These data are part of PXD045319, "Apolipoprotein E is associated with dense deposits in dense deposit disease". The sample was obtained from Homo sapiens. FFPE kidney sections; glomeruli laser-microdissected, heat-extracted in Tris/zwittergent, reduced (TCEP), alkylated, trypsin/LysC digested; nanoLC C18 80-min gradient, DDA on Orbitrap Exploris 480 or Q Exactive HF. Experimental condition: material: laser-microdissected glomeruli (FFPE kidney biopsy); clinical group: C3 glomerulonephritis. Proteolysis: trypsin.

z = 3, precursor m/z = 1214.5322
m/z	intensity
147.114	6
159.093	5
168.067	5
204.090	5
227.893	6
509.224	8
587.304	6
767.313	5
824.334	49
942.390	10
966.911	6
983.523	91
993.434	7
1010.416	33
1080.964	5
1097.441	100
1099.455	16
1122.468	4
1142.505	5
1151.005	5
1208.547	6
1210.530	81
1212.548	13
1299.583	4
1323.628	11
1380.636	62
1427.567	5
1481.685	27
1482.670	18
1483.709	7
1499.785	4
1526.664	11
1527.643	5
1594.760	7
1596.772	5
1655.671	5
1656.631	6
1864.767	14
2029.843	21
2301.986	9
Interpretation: DSC(cam)QGDSGGPHVTEVEGTSFLTGIISWGEEC(cam)AMK (very likely)
Theoretical neutral mass: 3640.5756 Da
Share of listed intensity explained: 66%
Bonds covered: 13 of 33
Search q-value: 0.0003
Protein: Coagulation factor IX (F9, P00740)
Protein's organism: Homo sapiens
Observed mass: 3640.575 Da
Order not shown by the fragments: D1-E14, V15-E16, G17-F20, C31-M33
Annotation: y1 (147.114), immonium W (159.093), y4 (509.224), y6 (767.313), y7 (824.334), b19-NH3++ (942.390), y8 (1010.416), b21++ (1080.964), y9 (1097.441), b23-H2O++ (1151.005), precursor-H2O+++ (1208.547), y10 (1210.530), y11 (1323.628), y12 (1380.636), b14 (1427.567), y13 (1481.685), y14 (1594.760), b16 (1655.671), b20-H2O (2029.843), b23-NH3 (2301.986)